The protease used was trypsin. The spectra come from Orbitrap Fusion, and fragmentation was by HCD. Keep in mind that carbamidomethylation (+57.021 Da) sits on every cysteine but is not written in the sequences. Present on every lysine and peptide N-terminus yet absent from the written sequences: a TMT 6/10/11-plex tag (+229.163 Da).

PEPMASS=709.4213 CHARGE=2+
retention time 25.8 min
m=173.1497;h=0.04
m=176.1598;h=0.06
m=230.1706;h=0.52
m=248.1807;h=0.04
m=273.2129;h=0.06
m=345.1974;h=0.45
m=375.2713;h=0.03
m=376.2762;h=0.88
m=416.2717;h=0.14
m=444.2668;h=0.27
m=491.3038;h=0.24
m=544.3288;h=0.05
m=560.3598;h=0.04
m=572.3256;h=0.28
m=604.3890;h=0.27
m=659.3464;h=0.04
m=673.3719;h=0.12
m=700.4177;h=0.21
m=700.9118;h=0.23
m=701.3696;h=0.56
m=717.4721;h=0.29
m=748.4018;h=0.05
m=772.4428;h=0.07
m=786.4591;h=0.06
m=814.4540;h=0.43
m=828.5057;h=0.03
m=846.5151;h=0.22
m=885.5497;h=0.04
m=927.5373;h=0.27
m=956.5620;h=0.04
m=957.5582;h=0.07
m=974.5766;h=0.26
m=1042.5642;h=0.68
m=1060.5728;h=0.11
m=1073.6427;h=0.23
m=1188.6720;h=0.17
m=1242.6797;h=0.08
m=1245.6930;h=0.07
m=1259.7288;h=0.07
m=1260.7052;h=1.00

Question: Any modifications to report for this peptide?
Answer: No, none to report.

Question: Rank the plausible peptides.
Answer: DVQELLDK (almost certain)

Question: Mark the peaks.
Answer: y1 (376.28), y2 (491.30), y3 (604.39), y4 (717.47), y5 (846.52), y6 (974.58), y7 (1073.64), b1 (345.20), b2 (444.27), b3 (572.33), b4 (701.37), b5 (814.45), b6 (927.54), b7 (1042.56), y5-H2O (828.51), y6-H2O (956.56), a2 (416.27), a3 (544.33), a4 (673.37), a5 (786.46), parent-H2O(2+) (700.42), parent-NH3(2+) (700.91), cleaved tag (230.17)

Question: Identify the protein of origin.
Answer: V-type proton ATPase subunit (CHLRE_03g176250v5, A8IDY0), residues 121 to 128.

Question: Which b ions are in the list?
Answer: b1, b2, b3, b4, b5, b6 and b7.

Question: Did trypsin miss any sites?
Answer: No missed sites.